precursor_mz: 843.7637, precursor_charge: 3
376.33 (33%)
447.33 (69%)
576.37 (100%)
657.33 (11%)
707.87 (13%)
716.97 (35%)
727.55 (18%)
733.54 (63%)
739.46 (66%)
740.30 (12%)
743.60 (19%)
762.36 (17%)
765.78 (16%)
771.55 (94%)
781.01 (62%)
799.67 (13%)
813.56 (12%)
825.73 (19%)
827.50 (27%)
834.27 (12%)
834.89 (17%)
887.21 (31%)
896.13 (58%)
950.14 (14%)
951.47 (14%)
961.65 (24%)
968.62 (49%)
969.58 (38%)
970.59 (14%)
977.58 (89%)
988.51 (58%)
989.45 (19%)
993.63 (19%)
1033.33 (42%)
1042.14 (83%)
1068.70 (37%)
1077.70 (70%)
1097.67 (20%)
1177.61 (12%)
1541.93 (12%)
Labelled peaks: {"376.33": "y1 +K[TMT6plex]", "447.33": "y2 +A", "576.37": "y3 +E", "739.46": "y4 +Y", "969.58": "y6 +ET", "1097.67": "y7 +Q", "1541.93": "y11", "771.55": "y11++", "950.14": "y12++ +K[TMT6plex]", "993.63": "y13++ +S", "733.54": "y15+++ +PD", "988.51": "b7", "716.97": "b11++", "781.01": "b12++ +Q", "896.13": "b14++ +ET", "977.58": "b15++ +Y", "1042.14": "b16++ +E", "1077.70": "b17++ +A", "951.47": "y6-H2O", "762.36": "y11-H2O++", "707.87": "b11-H2O++", "887.21": "b14-H2O++", "968.62": "b15-H2O++", "1068.70": "b17-H2O++", "740.30": "y4 M+1", "970.59": "y6 M+1", "989.45": "b7 M+1"}
ID: DTDPDSK[TMT6plex]PFSLQETYEAK[TMT6plex] - high
Elemental formula: C106[13C]8H175N23[15N]2O39; Intensity explained: 83%; Backbone bonds with an ion: 10 of 17; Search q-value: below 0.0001; Observed mass: 2528.269 Da; Order not fixed by the main ion series: D1-D3, P4-D5, P8-L11, E13-T14

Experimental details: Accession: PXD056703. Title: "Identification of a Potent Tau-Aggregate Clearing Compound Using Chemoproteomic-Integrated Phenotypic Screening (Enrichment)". The sample was taken from Homo sapiens. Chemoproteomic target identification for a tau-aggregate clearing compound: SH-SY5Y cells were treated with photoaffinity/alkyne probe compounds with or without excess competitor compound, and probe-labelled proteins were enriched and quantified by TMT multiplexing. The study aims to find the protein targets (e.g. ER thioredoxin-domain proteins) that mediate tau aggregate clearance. Recorded for this sample: strain: SH-SY5Y; material: cell lysate; extract: streptavidin enrichment of probe-labelled proteins. Enzymatic digestion was performed using trypsin. The peptide ions were fragmented by CID; the mass spectrometer was Orbitrap Fusion Lumos. Fragment masses are of low resolution, good to about 0.5 m/z.